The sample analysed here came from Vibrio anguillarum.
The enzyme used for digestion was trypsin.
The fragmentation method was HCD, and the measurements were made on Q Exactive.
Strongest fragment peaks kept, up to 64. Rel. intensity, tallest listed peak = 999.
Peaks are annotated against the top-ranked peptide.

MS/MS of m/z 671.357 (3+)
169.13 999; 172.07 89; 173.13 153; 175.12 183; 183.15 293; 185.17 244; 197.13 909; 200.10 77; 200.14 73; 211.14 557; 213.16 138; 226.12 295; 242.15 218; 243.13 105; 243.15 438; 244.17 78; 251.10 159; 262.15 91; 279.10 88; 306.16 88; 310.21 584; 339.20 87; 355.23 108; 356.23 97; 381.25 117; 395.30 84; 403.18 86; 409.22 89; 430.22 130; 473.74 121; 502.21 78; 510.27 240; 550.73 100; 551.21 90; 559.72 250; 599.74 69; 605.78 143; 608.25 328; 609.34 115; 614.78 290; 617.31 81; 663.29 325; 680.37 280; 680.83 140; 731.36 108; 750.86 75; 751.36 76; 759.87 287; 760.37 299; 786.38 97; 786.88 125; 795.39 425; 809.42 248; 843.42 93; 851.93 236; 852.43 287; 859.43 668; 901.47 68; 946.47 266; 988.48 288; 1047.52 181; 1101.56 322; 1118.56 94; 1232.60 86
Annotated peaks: 175.12 is y1 +R | 262.15 is y2 +S | 409.22 is y3 +F | 510.27 is y4 +T | 609.34 is y5 +V | 680.37 is y6 +A | 809.42 is y7 +E | 946.47 is y8 +H | 473.74 is y8 2+ | 1047.52 is y9 +T | 1118.56 is y10 +A | 1232.60 is y11 +N | 680.83 is y13 2+ +GA | 731.36 is y14 2+ +T | 759.87 is y15 2+ +G | 795.39 is y16 2+ +A | 851.93 is y17 2+ +I | 901.47 is y18 2+ +V | 211.14 is b2 +IP | 310.21 is b3 +V | 750.86 is y15-H2O 2+ | 751.36 is y15-NH3 2+ | 786.38 is y16-H2O 2+ | 786.88 is y16-NH3 2+ | 843.42 is y17-NH3 2+ | 183.15 is a2 | 242.15 is internal-IAG | 381.25 is internal-PVIA | 760.37 is y15 2+ isotope | 852.43 is y17 2+ isotope
First choice: IPVIAGTGANATHEAVTFSR
Confidence in the match: near certain, 99%
Cleavages seen: 17 of 19 | Source protein: 4-hydroxy-tetrahydrodipicolinate synthase (dapA, A0AAW4BAA5) | Organism: Vibrio anguillarum